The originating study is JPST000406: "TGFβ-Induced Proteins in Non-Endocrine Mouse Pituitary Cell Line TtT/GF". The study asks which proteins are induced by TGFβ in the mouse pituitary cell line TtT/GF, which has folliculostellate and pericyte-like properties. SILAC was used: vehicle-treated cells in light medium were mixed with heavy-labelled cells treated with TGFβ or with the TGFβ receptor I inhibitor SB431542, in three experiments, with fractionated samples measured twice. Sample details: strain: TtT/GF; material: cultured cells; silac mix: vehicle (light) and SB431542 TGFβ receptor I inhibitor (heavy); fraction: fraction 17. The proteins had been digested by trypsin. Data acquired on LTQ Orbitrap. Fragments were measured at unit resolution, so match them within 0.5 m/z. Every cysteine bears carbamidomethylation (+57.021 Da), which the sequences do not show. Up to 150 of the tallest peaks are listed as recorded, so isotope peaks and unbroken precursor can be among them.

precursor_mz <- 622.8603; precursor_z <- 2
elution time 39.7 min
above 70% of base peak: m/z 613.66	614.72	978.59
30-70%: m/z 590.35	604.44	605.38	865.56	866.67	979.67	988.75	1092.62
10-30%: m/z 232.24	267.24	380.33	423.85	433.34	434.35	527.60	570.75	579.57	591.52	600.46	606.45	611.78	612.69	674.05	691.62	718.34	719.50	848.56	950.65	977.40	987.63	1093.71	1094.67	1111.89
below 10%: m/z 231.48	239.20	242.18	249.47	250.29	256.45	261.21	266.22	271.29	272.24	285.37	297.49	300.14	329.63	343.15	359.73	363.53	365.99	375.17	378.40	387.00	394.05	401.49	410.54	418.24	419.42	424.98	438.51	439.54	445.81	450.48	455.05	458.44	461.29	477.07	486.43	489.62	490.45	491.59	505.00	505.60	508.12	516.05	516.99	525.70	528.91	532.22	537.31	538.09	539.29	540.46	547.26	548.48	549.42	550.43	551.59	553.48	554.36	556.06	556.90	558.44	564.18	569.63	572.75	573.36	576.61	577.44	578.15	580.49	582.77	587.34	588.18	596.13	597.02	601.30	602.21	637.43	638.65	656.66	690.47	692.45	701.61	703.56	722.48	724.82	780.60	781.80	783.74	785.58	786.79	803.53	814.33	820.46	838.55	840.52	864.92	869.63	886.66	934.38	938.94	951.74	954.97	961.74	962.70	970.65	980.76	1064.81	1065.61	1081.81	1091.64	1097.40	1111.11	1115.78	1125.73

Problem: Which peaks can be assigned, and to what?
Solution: 267.24 is y2 +NK[Label:13C(6)] | 380.33 is y3 +I | 461.29 is b4 | 590.35 is b5 +E | 718.34 is b6 +Q | 865.56 is b7 +F | 978.59 is b8 +I | 1092.62 is b9 +N | 1065.61 is y9-NH3 | 573.36 is b5-NH3 | 848.56 is b7-NH3 | 433.34 is a4 | 690.47 is a6 | 613.66 is parent-H2O^2 | 614.72 is parent-NH3^2 | 591.52 is b5 M+1 | 719.50 is b6 M+1 | 866.67 is b7 M+1 | 979.67 is b8 M+1 | 1093.71 is b9 M+1

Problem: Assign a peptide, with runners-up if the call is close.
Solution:
* R[Label:13C(6)]QGLEQFINK[Label:13C(6)] | firm, 99%

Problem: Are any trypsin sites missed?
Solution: There are none.

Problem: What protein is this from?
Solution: Sorting nexin-12 (Snx12, O70493), residues 119 to 128.

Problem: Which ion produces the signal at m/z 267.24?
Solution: The identity of the m/z 267.24 peak is y2: the last 2 residues (NK), charge 1+.